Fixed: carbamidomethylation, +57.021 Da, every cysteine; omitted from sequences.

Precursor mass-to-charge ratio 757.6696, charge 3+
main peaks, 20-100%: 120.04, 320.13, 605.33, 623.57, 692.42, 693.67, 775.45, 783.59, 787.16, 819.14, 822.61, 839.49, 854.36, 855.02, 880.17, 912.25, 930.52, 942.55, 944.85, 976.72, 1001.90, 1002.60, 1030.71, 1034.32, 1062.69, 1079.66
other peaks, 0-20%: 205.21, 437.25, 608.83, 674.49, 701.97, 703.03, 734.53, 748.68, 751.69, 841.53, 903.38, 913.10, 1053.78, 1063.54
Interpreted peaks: 605.33 y6; 692.42 y7; 839.49 y8; 783.59 y14²⁺; 819.14 y15²⁺; 854.36 y16²⁺; 912.25 y17²⁺; 976.72 y18²⁺; 1034.32 y19²⁺; 1062.69 y20²⁺; 205.21 b2; 320.13 b3; 674.49 y7-H2O; 751.69 precursor-H2O³⁺; 120.04 immonium F
Leading candidate: FGDEDAAVREDNLM(+15.99)SGQTSGR
Reliability: confident
Other candidates: n/a
Precursor mass error: +0.0 ppm | Matched intensity: 46% | Cleavages seen: 10 of 20 | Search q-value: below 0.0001 | Neutral mass: 2269.987 Da | Residues whose order the peaks leave open: V8-L13, G16-R21

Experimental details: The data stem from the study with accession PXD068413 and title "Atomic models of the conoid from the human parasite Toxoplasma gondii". Material from Toxoplasma gondii was analysed. enzyme=trypsin. Spectrometer: Orbitrap Eclipse. Low-resolution MS/MS; allow 0.5 m/z on fragment masses.